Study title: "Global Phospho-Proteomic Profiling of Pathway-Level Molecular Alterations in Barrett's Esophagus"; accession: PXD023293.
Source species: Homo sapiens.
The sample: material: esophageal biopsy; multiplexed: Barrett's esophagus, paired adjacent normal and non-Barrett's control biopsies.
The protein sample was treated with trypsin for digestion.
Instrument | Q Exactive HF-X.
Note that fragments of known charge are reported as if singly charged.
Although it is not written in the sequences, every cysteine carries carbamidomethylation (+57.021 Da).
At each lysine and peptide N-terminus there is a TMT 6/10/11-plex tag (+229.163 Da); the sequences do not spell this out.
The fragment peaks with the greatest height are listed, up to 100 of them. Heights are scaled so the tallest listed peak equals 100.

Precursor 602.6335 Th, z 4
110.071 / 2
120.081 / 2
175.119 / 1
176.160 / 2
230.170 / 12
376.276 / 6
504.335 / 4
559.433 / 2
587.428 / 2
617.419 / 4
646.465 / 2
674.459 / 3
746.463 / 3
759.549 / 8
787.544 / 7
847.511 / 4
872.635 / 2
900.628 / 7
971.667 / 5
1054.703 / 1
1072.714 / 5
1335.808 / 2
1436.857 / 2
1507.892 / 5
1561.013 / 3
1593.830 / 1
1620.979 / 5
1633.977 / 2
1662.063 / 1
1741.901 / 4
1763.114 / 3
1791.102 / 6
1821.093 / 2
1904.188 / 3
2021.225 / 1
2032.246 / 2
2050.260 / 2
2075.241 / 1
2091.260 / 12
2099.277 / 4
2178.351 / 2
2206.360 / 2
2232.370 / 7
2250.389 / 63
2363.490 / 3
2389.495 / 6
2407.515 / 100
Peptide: KSLLATMKTELQK (0.99)
Calculated monoisotopic mass: 2406.5055 Da
Mass error: -0.3 ppm
Share of listed intensity explained: 64%
Bond coverage: 11 of 12
Species: Homo sapiens
Observed mass: 2406.505 Da
Assignments: {"intact tag": 230.170, "y1": 376.276, "y2": 504.335, "a1": 559.433, "b1": 587.428, "y3": 617.419, "a2": 646.465, "b2": 674.459, "y4": 746.463, "a3": 759.549, "b3": 787.544, "y5": 847.511, "a4": 872.635, "b4": 900.628, "b5": 971.667, "b6-H2O": 1054.703, "b6": 1072.714, "y7": 1335.808, "y8": 1436.857, "y9": 1507.892, "b8": 1561.013, "y10": 1620.979, "b9": 1662.063, "a10": 1763.114, "b10": 1791.102, "y12": 1821.093, "b11": 1904.188, "b12": 2032.246, "prec": 2407.515}